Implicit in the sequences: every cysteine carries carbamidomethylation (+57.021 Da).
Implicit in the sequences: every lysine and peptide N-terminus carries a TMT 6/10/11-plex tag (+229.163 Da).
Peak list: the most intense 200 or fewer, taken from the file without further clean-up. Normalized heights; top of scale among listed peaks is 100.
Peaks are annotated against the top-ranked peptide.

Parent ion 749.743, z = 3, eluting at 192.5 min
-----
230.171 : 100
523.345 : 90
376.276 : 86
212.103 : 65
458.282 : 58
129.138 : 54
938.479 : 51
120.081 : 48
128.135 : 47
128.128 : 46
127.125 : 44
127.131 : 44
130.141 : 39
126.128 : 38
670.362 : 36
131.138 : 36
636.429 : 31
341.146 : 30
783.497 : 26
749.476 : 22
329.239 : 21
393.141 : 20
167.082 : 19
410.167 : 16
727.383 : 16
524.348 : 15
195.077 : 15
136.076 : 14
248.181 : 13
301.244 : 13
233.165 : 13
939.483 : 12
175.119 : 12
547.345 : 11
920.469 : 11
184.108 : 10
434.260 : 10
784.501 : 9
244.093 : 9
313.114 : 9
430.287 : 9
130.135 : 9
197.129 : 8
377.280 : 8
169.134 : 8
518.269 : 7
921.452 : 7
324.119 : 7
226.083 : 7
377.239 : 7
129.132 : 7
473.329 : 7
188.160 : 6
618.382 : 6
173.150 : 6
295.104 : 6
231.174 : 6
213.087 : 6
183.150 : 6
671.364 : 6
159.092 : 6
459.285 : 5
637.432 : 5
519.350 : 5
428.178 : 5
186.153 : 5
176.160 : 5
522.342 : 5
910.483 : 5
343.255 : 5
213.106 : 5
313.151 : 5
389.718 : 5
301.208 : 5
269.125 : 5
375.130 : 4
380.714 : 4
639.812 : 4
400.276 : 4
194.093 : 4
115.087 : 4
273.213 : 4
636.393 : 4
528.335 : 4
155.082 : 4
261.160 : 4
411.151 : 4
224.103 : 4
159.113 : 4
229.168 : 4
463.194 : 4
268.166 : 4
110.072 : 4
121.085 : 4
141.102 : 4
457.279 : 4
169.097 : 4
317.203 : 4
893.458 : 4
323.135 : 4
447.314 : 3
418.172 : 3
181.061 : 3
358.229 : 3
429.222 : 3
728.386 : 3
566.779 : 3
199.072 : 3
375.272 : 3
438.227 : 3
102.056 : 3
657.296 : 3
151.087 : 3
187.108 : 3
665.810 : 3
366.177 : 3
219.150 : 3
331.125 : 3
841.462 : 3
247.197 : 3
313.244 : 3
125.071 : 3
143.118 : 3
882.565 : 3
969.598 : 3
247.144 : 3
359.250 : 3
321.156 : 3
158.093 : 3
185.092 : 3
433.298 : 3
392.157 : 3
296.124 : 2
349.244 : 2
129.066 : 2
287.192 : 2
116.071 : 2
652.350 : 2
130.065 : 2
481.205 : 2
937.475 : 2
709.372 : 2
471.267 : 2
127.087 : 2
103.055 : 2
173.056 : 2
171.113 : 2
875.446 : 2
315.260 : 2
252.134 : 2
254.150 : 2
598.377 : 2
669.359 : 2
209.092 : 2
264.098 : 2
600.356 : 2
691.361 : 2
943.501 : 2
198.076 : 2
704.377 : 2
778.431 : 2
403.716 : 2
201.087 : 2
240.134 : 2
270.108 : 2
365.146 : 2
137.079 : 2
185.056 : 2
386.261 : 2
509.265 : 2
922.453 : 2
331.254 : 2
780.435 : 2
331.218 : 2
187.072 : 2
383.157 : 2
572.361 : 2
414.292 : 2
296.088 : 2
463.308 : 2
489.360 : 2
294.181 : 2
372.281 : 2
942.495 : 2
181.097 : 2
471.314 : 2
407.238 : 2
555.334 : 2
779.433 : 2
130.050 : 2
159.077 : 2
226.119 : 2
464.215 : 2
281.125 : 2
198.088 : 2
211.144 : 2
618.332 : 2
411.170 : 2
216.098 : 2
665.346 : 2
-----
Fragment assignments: 376.276 is y(1) +K, 523.345 is y(2) +F, 636.429 is y(3) +L, 783.497 is y(4) +F, 882.565 is y(5) +V, 969.598 is y(6) +S, 329.239 is b(1) +V, 458.282 is b(2) +E, 555.334 is b(3) +P, 670.362 is b(4) +D, 727.383 is b(5) +G, 938.479 is b(7) +PN, 359.250 is y(1)-NH3, 652.350 is b(4)-H2O, 709.372 is b(5)-H2O, 920.469 is b(7)-H2O, 921.452 is b(7)-NH3, 301.244 is a(1), 430.287 is a(2), 910.483 is a(7), 127.087 is int(GP-CO), 155.082 is int(GP), 159.113 is int(SV-CO), 169.097 is int(SV-H2O), 173.056 is int(DG), 184.108 is int(PN-CO), 185.092 is int(PD-CO), 187.108 is int(SV), 212.103 is int(PN), 213.087 is int(PD), 216.098 is int(NE-CO), 219.150 is int(VF-CO), 226.083 is int(NE-H2O), 233.165 is int(FL-CO), 244.093 is int(NE), 247.144 is int(VF), 261.160 is int(FL), 269.125 is int(GPN), 270.108 is int(PDG), 313.114 is int(NES-H2O), 323.135 is int(PNE-H2O), 331.125 is int(NES), 341.146 is int(PNE), 366.177 is int(GPNP), 428.178 is int(PNES), 481.205 is int(PDGPN), 102.056 is imm. E, 120.081 is imm. F, 230.171 is intact tag, 126.128 is reporter, 127.125 is reporter, 127.131 is reporter, 128.128 is reporter, 128.135 is reporter, 129.132 is reporter, 129.138 is reporter, 130.135 is reporter, 130.141 is reporter, 131.138 is reporter, 121.085 is imm. F M+1, 213.106 is int(PN) M+1, 231.174 is intact tag M+1, 377.280 is y(1) M+1, 459.285 is b(2) M+1, 524.348 is y(2) M+1, 637.432 is y(3) M+1, 671.364 is b(4) M+1, 728.386 is b(5) M+1, 784.501 is y(4) M+1, 922.453 is b(7)-NH3 M+1, 939.483 is b(7) M+1
Peptide candidates:
1) VEPDGPNPNESVFLFK: 99%
PTMs: only the fixed ones; Elemental formula: C98[13C]8H161N21[15N]2O30; Matched intensity: 70%; Bond coverage: 12 of 15; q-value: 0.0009; Protein match: Peptidylprolyl isomerase (EHUX00137_LOCUS47336, R1ENQ7); Residues: 129-144; Taxon: Emiliania huxleyi; Observed mass: 2246.207 Da

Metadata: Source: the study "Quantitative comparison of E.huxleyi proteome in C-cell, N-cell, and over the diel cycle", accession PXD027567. Sample from Emiliania huxleyi. Cells sonicated in SDS buffer, FASP/on-filter tryptic digest, TMT labelling, C18 desalting; nanoLC (EASY-nLC 1000, C18, 4 h gradient) on Q Exactive HF. The peptides result from digestion with trypsin. The instrument was Q Exactive HF, and the fragmentation method was HCD.